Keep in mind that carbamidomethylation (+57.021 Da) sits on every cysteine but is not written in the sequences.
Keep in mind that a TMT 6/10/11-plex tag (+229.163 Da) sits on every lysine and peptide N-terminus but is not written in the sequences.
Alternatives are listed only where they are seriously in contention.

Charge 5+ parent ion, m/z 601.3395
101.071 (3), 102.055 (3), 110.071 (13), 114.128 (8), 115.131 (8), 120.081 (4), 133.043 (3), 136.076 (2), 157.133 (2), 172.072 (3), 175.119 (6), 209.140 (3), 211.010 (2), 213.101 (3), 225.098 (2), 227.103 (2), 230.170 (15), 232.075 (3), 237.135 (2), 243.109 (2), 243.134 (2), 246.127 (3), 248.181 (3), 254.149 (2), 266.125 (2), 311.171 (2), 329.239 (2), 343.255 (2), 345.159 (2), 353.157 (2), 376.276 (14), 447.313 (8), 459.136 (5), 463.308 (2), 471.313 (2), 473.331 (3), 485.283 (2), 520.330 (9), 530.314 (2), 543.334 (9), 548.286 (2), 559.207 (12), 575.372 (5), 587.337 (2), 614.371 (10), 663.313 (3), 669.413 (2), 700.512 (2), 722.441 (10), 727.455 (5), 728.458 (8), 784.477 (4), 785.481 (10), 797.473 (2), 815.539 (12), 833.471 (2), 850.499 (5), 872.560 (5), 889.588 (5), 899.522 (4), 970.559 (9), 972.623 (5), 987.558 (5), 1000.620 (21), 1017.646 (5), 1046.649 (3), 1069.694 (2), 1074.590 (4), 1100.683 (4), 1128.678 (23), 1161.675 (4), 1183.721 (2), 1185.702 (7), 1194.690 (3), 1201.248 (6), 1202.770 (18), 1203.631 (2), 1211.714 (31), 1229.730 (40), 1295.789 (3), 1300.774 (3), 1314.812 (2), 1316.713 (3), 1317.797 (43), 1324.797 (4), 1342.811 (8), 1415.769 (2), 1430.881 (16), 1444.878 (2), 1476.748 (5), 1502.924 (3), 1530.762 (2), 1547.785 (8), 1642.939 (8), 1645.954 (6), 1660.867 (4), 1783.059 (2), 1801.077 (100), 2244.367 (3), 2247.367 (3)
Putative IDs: {"KIDGQQTIIACIESHQFQAK": 0.99}
Mods: only the fixed ones
Formula: C124[13C]12H223N32[15N]3O38S
Intensity explained: 41%
Backbone bonds with an ion: 18 of 19
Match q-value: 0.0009
Source protein: F-actin-capping protein subunit alpha-2 (CAPZA2, P47755)
Protein's organism: Homo sapiens
Measured neutral mass: 3001.661 Da
Residues the ladder does not order: K1-I2
Annotated peaks:
y1	376.276
y2	447.313
y3	575.372
y4	722.441
y5	850.499
y6	987.558
y7	1074.590
y8	1203.631
y9	1316.713
y10	1476.748
y11	1547.785
y12	1660.867
b2	700.512
b3	815.539
b4	872.560
b5	1000.620
b6	1128.678
b7	1229.730
b8	1342.811
b9(2+)	728.458
y5-NH3	833.471
y11-NH3	1530.762
b7-H2O	1211.714
b8-H2O	1324.797
a5	972.623
a6	1100.683
a8	1314.812
internal-IAC	345.159
internal-SHQ	353.157
Q immonium	101.071
E immonium	102.055
H immonium	110.071
F immonium	120.081
C(cam) immonium	133.043
whole tag	230.170

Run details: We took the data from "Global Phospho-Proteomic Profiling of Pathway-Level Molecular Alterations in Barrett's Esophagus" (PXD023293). Species of origin: Homo sapiens. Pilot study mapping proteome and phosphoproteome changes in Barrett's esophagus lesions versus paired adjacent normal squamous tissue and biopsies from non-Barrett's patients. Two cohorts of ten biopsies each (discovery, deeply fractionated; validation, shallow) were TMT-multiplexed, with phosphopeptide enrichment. Sample conditions: material: esophageal biopsy; multiplexed: Barrett's esophagus, paired adjacent normal and non-Barrett's control biopsies. The digest was prepared with trypsin. The mass spectrometer was Q Exactive HF-X. Fragment peaks have been charge-reduced to 1+ wherever their charge could be determined.